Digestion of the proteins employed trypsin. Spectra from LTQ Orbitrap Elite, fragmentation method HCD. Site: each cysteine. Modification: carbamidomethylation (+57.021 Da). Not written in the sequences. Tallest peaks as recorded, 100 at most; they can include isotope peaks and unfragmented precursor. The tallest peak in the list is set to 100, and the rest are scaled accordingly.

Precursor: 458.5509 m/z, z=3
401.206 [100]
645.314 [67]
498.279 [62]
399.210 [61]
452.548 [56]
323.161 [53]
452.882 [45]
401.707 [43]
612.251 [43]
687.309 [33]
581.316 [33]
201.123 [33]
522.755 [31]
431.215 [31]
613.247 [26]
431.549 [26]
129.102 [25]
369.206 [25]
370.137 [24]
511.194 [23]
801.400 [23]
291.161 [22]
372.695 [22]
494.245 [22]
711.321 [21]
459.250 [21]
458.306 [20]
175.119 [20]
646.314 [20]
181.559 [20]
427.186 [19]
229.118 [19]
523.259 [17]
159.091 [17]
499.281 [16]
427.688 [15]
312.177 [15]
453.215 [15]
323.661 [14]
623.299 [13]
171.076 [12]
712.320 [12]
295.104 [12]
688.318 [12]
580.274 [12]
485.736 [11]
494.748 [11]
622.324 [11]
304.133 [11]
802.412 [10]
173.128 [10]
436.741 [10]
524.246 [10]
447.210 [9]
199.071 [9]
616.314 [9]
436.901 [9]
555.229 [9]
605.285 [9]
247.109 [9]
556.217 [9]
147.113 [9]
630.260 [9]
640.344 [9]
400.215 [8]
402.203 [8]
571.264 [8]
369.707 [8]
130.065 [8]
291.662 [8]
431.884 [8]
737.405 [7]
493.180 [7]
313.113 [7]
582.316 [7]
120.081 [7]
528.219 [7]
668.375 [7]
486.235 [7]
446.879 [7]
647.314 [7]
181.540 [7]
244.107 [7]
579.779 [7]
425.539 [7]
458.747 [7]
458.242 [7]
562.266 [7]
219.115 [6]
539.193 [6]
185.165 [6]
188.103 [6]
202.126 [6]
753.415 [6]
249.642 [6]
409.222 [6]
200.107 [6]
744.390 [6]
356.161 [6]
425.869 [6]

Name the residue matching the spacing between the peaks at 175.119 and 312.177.
The residue matching the gap of 137.058 is histidine (H), residue mass 137.059.

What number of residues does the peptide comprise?
Peptide length = 12 residues.

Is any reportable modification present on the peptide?
The answer is yes: oxidation on M8.

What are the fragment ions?
175.119 (y1+) | 312.177 (y2+) | 399.210 (y3+) | 200.107 (y3++) | 498.279 (y4+) | 249.642 (y4++) | 645.314 (y5+) | 323.161 (y5++) | 372.695 (y6++) | 801.400 (y7+) | 401.206 (y7++) | 494.245 (y8++) | 522.755 (y9++) | 579.779 (y10++) | 623.299 (y11++) | 630.260 (b6+) | 581.316 (y5-CH4SO+) | 291.161 (y5-CH4SO++) | 737.405 (y7-CH4SO+) | 369.206 (y7-CH4SO++) | 485.736 (y8-NH3++) | 571.264 (y10-NH3++) | 199.071 (b2-NH3+) | 313.113 (b3-NH3+) | 370.137 (b4-NH3+) | 555.229 (b5-H2O+) | 556.217 (b5-NH3+) | 612.251 (b6-H2O+) | 711.321 (b7-H2O+) | 188.103 (a2+) | 452.548 (prec-H2O+++) | 219.115 (VM(ox)-CO internal) | 244.107 (GW internal) | 247.109 (VM(ox) internal) | 304.133 (GVM(ox) internal) | 159.091 (imm. W) | 291.662 (y5-CH4SO++ 13C) | 323.661 (y5++ 13C) | 369.707 (y7-CH4SO++ 13C) | 400.215 (y3+ 13C) | 401.707 (y7++ 13C) | 452.882 (prec-H2O+++ 13C) | 453.215 (prec-H2O+++ 13C2) | 486.235 (y8-NH3++ 13C) | 494.748 (y8++ 13C) | 499.281 (y4+ 13C) | 523.259 (y9++ 13C) | 582.316 (y5-CH4SO+ 13C) | 646.314 (y5+ 13C) | 647.314 (y5+ 13C2) | 712.320 (b7-H2O+ 13C)

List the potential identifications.
QSNGWGVM(ox)VSHR
Probability: 99%

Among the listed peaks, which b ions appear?
b6.

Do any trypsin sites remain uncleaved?
No site was missed.

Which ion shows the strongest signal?
It is y7++ at m/z 401.206: the last 7 residues (GVMVSHR), charge 2+.